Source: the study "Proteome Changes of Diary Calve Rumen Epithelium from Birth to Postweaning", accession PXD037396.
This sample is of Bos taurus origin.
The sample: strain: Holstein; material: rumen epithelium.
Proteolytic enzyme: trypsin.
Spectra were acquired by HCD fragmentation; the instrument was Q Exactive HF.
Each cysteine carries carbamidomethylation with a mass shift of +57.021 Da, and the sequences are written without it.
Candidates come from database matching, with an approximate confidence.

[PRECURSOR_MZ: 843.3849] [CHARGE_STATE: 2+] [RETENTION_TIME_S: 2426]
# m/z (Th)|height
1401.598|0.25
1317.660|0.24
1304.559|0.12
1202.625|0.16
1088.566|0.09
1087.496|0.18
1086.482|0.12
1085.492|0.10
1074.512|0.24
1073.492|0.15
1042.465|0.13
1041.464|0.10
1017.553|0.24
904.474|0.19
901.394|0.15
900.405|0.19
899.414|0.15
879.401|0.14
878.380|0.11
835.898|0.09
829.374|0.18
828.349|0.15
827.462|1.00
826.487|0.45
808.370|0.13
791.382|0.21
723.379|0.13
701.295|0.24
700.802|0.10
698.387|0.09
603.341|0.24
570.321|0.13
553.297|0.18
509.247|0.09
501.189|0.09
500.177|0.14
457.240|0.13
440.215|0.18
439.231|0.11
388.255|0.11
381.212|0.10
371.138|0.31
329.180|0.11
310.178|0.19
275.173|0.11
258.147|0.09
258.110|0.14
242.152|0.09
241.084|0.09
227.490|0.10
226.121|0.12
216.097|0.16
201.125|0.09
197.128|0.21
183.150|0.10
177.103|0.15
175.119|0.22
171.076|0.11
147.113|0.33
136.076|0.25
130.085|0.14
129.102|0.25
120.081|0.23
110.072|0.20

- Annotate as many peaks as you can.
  {"y1 +K": 147.11, "y2 +Y": 310.18, "y3 +A": 381.21, "y7^2+": 440.22, "y9 +GH": 1073.49, "b3 +[-17.0265]-QMQ": 371.14, "b4 +E": 500.18, "b8": 878.38, "b9 +Y": 1041.46, "y1-H2O": 129.10, "y1-NH3": 130.09, "imm(H)": 110.07, "imm(Y)": 136.08, "b9 isotope": 1042.47}

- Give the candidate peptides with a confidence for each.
  [-17.0265]-QMQEIGHAYYTAYK (0.99)

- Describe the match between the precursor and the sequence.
  m/z calculated: 843.3850. Resulting error: -0.2 ppm.

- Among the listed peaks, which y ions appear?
  y1, y2, y3, y7 and y9.

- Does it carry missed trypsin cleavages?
  No, none.

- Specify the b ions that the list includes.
  b3, b4, b8 and b9.